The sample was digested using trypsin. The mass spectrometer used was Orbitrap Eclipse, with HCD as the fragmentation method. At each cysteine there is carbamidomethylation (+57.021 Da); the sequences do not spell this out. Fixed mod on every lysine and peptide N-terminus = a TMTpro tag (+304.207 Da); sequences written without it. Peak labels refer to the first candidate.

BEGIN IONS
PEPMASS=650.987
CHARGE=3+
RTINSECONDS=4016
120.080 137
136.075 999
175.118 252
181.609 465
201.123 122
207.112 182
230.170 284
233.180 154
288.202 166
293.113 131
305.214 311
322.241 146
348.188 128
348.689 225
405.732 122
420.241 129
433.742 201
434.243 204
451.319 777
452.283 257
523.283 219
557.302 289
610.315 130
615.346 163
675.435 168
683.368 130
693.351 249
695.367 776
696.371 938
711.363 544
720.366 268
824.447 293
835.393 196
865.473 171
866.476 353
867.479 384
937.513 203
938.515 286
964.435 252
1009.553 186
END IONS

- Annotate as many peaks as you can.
  y1+ at 175.118; y2+ at 288.202; b1+ at 523.283; b2+ at 610.315; b3+ at 711.363; b4+ at 824.447; y5-CH4SO+ at 557.302; y6-CH4SO+ at 720.366; y7-CH4SO+ at 835.393; y8-CH4SO+ at 964.435; b3-H2O+ at 693.351; a3+ at 683.368; imm(Y) at 136.075; cleaved tag at 305.214

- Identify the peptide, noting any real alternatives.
  W(diox)STLVEDYGM(ox)ELR
Match confidence: 90%
Not ruled out: none in contention

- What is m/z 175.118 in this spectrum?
  m/z 175.118 is y1+: the last residue (R), charge 1+.

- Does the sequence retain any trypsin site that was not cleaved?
  Missed cleavages: none.

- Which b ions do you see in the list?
  b1, b2, b3 and b4.

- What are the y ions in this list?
  y1 and y2.